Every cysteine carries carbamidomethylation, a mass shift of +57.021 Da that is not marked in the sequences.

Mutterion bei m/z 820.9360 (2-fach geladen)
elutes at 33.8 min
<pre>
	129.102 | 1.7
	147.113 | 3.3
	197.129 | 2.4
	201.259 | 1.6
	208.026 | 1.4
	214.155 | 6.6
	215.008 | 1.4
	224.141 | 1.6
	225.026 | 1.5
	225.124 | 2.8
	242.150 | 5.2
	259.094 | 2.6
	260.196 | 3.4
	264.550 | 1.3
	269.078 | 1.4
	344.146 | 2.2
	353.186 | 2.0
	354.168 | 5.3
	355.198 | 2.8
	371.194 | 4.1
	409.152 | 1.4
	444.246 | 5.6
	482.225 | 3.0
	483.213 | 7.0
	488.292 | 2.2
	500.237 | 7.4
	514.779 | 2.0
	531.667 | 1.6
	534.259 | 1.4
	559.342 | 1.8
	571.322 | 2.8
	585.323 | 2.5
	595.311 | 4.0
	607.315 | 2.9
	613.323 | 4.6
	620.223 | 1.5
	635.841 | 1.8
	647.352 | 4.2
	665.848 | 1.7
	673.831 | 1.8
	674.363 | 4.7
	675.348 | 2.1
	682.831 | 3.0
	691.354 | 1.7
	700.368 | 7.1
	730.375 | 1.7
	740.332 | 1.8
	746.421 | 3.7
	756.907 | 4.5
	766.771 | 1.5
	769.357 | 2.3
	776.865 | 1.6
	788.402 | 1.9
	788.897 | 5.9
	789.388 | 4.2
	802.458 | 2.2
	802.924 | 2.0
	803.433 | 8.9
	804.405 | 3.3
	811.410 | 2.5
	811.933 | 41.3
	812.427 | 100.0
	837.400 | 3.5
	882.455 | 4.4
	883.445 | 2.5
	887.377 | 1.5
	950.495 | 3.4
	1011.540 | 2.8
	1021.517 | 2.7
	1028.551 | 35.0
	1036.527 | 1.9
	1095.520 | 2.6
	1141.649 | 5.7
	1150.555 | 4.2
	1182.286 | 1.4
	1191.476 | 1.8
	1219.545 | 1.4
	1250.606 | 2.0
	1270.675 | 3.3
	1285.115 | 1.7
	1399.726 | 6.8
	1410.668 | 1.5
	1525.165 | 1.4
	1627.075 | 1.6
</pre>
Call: QLEELPEKWNNIK (confidence 99%)
PTMs: none; Chemical formula: C74H117N19O23; Cleavages seen: 10 of 12; Neutral mass: 1639.857 Da; Order not shown by the fragments: P6-E7
Peak annotations: 129.10 = y1-H2O | 147.11 = y1 | 214.16 = a2 | 224.14 = b2-H2O | 225.12 = b2-NH3 | 242.15 = b2 | 259.09 = EE internal | 260.20 = y2 | 353.19 = b3-H2O | 354.17 = b3-NH3 | 355.20 = PEK internal | 371.19 = b3 | 482.23 = b4-H2O | 483.21 = b4-NH3 | 488.29 = y4 | 500.24 = b4 | 514.78 = y8^2 | 571.32 = y9^2 | 585.32 = a5 | 595.31 = b5-H2O | 613.32 = b5 | 635.84 = y10^2 | 674.36 = y5 | 682.83 = b11-NH3^2 | 691.35 = b11^2 | 700.37 = y11^2 | 756.91 = y12^2 | 802.46 = y6 | 811.93 = precursor-H2O^2 | 812.43 = precursor-NH3^2 | 950.50 = b8-NH3 | 1011.54 = y8-NH3 | 1028.55 = y8 | 1141.65 = y9 | 1250.61 = b10-NH3 | 1270.68 = y10 | 1399.73 = y11

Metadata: The method of fragmentation was HCD. Material: synthetic peptides.